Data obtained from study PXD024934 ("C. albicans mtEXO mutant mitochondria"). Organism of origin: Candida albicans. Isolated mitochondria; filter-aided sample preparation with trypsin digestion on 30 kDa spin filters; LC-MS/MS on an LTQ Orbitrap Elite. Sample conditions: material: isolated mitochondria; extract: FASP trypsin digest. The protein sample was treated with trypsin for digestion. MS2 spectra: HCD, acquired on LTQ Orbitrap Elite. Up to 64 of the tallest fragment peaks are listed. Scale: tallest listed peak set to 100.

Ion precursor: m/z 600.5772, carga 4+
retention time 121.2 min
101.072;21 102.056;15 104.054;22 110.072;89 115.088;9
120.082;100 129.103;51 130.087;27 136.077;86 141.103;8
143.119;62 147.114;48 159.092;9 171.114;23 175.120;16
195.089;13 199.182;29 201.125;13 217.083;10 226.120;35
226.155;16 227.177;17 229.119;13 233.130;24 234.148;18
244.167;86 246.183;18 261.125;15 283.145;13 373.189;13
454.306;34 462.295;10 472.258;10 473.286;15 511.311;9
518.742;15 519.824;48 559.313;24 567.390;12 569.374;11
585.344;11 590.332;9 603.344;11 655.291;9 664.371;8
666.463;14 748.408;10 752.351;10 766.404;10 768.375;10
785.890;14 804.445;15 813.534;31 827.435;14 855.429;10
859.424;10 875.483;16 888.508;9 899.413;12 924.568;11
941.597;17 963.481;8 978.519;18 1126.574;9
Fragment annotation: y1 +R at 175.120; y4 +QGI at 473.286; y7 +SMI at 804.445; y8 +A at 875.483; y14²⁺ at 785.890; y15²⁺ +F at 859.424; b5 at 569.374; imm. Q at 101.072; imm. E at 102.056; imm. M at 104.054; imm. H at 110.072; imm. F at 120.082
Putative peptide: IKDLVIFSDELNHASMIQGIR (90%)
PTMs: none
Formula: C106H175N29O32S
Monoisotopic mass: 2398.2679 Da
Error: +4.9 ppm
Bonds covered: 7 of 20
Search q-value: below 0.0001
Source protein: 5-aminolevulinate synthase, mitochondrial (HEM1, O94069)
Observed mass: 2398.280 Da
Probable second peptide in the scan: HGIESMLMHYVEEVK/3 at m/z 601.29, with y1 at 147.114; b2 at 195.089; y2 at 246.183; b6 at 655.291; y6 at 766.404; b7 at 768.375; b8 at 899.413